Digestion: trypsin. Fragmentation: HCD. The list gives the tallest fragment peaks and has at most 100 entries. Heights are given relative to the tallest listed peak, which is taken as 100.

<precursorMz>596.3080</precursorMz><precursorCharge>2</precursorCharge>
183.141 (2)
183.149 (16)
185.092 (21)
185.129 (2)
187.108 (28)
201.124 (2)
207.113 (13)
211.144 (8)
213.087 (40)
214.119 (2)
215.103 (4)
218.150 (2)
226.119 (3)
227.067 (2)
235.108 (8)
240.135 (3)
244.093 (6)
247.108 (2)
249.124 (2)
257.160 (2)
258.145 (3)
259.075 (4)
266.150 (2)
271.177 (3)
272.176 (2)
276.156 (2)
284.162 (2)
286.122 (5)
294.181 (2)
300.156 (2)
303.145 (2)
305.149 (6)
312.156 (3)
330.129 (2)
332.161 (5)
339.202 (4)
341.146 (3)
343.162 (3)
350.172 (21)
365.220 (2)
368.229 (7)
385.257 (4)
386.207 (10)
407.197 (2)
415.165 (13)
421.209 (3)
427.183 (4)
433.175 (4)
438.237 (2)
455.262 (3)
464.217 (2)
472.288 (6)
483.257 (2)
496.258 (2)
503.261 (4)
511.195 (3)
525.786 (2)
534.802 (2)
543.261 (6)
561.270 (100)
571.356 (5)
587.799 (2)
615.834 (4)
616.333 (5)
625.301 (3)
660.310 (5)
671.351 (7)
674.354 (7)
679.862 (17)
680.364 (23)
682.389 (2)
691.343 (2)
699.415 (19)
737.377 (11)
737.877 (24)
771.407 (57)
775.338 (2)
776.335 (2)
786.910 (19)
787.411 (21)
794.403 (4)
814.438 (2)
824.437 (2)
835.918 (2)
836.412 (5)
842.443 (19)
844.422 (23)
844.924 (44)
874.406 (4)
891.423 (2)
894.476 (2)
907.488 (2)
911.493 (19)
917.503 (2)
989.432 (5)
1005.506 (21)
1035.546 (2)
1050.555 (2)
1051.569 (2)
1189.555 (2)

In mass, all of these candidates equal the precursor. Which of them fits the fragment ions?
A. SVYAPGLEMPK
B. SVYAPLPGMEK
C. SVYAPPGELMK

Candidate B.

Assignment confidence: very strong, 99%
Peak assignments:
b2 187.108
y2-H2O 258.145
y2 276.156
int. PGM 286.122
b3-H2O 332.161
b3 350.172
int. PLPG 365.220
y7 2+ 386.207
y3 407.197
int. PGME 415.165
b4 421.209
y4 464.217
int. PLPGM 496.258
y9 2+ 503.261
y5-H2O 543.261
y5 561.270
precursor-NH3 2+ 587.799
int. PLPGME 625.301
y6 674.354
y7 771.407
y8-H2O 824.437
y8 842.443
y9 1005.506